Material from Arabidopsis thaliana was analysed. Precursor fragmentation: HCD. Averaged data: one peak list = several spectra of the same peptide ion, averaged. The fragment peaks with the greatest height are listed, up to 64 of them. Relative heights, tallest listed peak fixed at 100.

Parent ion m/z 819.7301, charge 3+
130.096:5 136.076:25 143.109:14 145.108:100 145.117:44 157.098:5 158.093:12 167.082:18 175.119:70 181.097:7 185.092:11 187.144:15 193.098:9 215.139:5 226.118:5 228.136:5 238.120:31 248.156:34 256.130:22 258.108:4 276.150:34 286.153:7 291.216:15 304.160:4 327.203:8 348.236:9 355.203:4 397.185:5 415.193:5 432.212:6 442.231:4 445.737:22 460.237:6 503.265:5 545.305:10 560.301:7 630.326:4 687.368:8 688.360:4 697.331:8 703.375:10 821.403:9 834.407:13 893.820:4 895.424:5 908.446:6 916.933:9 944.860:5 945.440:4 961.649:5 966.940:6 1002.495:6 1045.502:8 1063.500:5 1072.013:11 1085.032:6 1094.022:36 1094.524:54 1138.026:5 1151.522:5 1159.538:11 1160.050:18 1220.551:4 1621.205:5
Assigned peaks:
  175.119 y1+ +R
  304.160 y2+ +E
  432.212 y3+ +Q
  545.305 y4+ +L
  703.375 y6+ +GT
  276.150 b1+ +[iTRAQ4plex]-M
  460.237 b3+ +PS
  687.368 b6+ +AVG
  158.093 y1-NH3+
  286.153 y2-H2O+
  415.193 y3-NH3+
  442.231 b3-H2O+
  1159.538 b10-H2O+
  248.156 a1+
  228.136 int. AVG
  238.120 int. PSA-H2O
  256.130 int. PSA
  355.203 int. PSAV
  136.076 imm. Y
  145.108 tag ion
  688.360 b6+ iso1
ID: [iTRAQ4plex]-MPSAVGYQ[Deamidated]PTLSTEM[Oxidation]GTLQER (80%) or [iTRAQ4plex]-MPSAVGYQ[Deamidated]P[Oxidation]TLSTEMGTLQER (10%)
The doubt is over which residue is modified.
Protein's organism: Arabidopsis thaliana